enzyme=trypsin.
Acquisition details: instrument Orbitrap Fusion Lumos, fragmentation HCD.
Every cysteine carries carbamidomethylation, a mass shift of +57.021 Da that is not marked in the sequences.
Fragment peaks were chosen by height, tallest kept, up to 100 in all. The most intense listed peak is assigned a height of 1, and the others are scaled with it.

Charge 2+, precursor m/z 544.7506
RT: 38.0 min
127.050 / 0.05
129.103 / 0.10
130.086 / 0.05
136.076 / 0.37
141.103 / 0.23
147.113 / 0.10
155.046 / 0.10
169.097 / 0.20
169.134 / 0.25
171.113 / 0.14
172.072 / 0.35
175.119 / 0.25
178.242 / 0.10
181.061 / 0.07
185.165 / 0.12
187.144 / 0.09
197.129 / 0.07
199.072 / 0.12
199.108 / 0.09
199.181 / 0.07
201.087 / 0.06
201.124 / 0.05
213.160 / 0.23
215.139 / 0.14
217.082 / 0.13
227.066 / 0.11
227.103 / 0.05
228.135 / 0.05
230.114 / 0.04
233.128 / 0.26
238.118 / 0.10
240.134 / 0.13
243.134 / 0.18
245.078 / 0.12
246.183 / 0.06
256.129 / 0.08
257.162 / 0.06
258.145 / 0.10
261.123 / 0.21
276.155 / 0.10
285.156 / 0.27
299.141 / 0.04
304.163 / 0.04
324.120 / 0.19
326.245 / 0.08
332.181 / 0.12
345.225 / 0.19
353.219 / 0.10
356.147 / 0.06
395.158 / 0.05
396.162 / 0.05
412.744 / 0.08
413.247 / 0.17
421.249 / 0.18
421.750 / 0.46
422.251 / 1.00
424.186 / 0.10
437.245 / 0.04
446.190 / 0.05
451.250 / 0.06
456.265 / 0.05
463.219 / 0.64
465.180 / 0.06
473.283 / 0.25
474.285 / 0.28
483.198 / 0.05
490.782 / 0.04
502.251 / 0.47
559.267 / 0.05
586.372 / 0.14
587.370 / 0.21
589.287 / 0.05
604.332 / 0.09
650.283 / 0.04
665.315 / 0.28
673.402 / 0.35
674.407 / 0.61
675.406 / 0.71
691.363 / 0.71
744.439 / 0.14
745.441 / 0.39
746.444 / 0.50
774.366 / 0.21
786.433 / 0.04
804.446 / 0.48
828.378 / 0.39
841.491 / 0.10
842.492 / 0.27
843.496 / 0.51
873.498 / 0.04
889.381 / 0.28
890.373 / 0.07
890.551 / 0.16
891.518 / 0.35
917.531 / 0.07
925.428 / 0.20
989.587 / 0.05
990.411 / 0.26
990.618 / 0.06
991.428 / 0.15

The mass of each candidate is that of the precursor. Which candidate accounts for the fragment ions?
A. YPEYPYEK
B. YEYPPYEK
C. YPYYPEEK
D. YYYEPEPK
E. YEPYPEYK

Candidate C. Matched b and y ion counts: 7 for A, 5 for B, 9 for C, 3 for D and 4 for E.

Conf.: very high, 99%
Identified fragments:
129.10: y1-H2O
130.09: y1-NH3
136.08: imm. Y
147.11: y1
233.13: a2
258.15: y2-H2O
261.12: b2
276.16: y2
424.19: b3
463.22: y7++
502.25: y4
665.32: y5
828.38: y6
925.43: y7
Another precursor seems to contribute: EDPASIQGLR (2+), giving y1 175.12, b2 245.08, y3 345.23, y4 473.28, y5 586.37, y6 673.40, y7 744.44, y8 841.49